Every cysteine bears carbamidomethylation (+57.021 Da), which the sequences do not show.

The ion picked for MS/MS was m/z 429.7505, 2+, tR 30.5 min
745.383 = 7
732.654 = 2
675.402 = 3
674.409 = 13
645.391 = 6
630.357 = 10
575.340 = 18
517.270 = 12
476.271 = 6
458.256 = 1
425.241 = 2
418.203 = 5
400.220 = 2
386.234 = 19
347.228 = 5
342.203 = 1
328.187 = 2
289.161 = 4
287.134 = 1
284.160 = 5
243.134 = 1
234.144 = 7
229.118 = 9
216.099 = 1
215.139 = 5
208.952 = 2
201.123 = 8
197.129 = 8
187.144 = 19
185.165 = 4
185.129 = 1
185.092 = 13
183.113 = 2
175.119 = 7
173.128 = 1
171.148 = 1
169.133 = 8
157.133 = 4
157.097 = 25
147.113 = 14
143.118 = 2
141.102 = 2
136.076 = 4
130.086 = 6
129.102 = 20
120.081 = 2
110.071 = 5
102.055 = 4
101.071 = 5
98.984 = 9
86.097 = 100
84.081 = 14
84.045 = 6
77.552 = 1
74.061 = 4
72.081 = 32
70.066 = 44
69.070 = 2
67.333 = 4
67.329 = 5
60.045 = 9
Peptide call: SPVVELSK
Certainty: firm
Modifications: none | Theoretical neutral mass: 857.4858 Da | Error: +0.7 ppm | Backbone bonds with an ion: 7 of 7 | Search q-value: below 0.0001 | Source protein: Beta-adrenergic receptor kinase 1 (GRK2, P25098) | Protein positions: 670-677
Assigned peaks:
745.383 = 7 = unassigned
732.654 = 2 = unassigned
675.402 = 3 = unassigned
674.409 = 13 = y_6
645.391 = 6 = unassigned
630.357 = 10 = unassigned
575.340 = 18 = y_5
517.270 = 12 = unassigned
476.271 = 6 = y_4
458.256 = 1 = y_4-H2O
425.241 = 2 = PVVE internal
418.203 = 5 = unassigned
400.220 = 2 = unassigned
386.234 = 19 = y_7^2
347.228 = 5 = y_3
342.203 = 1 = VEL internal
328.187 = 2 = VVE internal
289.161 = 4 = unassigned
287.134 = 1 = unassigned
284.160 = 5 = b_3
243.134 = 1 = EL internal
234.144 = 7 = y_2
229.118 = 9 = VE internal
216.099 = 1 = unassigned
215.139 = 5 = EL-CO internal
208.952 = 2 = unassigned
201.123 = 8 = LS internal
197.129 = 8 = PV internal
187.144 = 19 = unassigned
185.165 = 4 = unassigned
185.129 = 1 = unassigned
185.092 = 13 = b_2
183.113 = 2 = LS-H2O internal
175.119 = 7 = unassigned
173.128 = 1 = LS-CO internal
171.148 = 1 = unassigned
169.133 = 8 = PV-CO internal
157.133 = 4 = unassigned
157.097 = 25 = a_2
147.113 = 14 = y_1
143.118 = 2 = unassigned
141.102 = 2 = unassigned
136.076 = 4 = unassigned
130.086 = 6 = y_1-NH3
129.102 = 20 = y_1-H2O
120.081 = 2 = unassigned
110.071 = 5 = unassigned
102.055 = 4 = E immonium
101.071 = 5 = unassigned
98.984 = 9 = unassigned
86.097 = 100 = L/I immonium
84.081 = 14 = K-NH3 immonium
84.045 = 6 = E-H2O immonium
77.552 = 1 = unassigned
74.061 = 4 = unassigned
72.081 = 32 = V immonium
70.066 = 44 = P immonium
69.070 = 2 = unassigned
67.333 = 4 = unassigned
67.329 = 5 = unassigned
60.045 = 9 = a_1

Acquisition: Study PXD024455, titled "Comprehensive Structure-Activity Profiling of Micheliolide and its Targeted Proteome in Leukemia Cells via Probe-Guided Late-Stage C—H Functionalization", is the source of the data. Origin (species): Homo sapiens. Sample conditions: strain: M9-ENL1; material: cell lysate; extract: neutravidin pull-down with biotinylated micheliolide probe. For digestion, trypsin was used. Data were collected with HCD fragmentation on Q Exactive Plus.